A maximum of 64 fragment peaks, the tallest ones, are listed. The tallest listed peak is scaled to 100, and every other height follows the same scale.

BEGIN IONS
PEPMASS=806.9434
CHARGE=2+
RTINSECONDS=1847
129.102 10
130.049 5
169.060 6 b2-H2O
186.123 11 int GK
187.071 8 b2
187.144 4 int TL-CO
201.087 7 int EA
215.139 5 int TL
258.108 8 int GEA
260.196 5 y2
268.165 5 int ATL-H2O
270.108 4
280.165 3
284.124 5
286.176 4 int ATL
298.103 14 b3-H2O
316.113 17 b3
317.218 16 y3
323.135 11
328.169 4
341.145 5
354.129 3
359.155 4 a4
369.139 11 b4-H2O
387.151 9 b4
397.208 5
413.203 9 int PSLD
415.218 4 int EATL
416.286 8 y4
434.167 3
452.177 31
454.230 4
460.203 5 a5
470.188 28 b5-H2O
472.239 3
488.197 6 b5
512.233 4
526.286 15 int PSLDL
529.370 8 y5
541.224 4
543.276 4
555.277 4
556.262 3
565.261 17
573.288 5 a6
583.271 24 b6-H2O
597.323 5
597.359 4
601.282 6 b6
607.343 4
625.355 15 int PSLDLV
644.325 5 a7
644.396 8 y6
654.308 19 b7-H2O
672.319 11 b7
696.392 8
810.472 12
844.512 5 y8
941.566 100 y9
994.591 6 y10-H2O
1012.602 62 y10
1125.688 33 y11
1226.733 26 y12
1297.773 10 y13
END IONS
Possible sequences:
1. EGEATLAPSLDLVGKI (confidence 70%)
2. EGEATLAPSIDLVGKI (confidence 30%)
Mass alone cannot separate the I and L versions.

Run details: The sample: material: biological traces on historical clothing; extract: SDS-PAGE single band, trypsin digest. The sample was digested using trypsin. The data come from Orbitrap Astral.